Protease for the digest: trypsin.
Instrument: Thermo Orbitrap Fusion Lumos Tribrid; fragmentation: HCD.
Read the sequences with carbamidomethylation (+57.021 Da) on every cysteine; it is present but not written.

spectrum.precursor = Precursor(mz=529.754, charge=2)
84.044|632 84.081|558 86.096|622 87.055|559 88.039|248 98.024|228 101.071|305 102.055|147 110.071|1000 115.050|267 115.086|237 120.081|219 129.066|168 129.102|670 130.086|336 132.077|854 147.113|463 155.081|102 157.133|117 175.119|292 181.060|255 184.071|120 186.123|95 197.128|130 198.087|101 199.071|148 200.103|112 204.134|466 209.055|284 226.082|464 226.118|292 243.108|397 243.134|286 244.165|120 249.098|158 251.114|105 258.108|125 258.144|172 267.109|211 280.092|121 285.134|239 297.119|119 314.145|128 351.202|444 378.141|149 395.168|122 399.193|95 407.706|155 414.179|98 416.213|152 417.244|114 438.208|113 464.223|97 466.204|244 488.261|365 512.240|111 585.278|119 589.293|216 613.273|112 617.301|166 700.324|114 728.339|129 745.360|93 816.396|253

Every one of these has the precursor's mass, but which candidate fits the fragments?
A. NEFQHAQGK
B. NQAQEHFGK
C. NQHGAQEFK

Answer: B
Matching the b and y ions to the spectrum gives 2 for A, 9 for B and 3 for C.

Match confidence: secure, 99%
Assignments: [(84.044, "E-H2O immonium"), (84.081, "K-NH3 immonium"), (87.055, "a1"), (101.071, "Q immonium"), (102.055, "E immonium"), (110.071, "H immonium"), (120.081, "F immonium"), (129.102, "y1-H2O"), (130.086, "y1-NH3"), (147.113, "y1"), (186.123, "y2-H2O"), (204.134, "y2"), (226.082, "b2-NH3"), (243.108, "b2"), (297.119, "b3-NH3"), (314.145, "b3"), (351.202, "y3"), (395.168, "int. QEH"), (414.179, "int. EHF"), (464.223, "y8-NH3++"), (466.204, "int. AQEH"), (488.261, "y4"), (617.301, "y5"), (728.339, "y6-NH3"), (745.360, "y6"), (816.396, "y7")]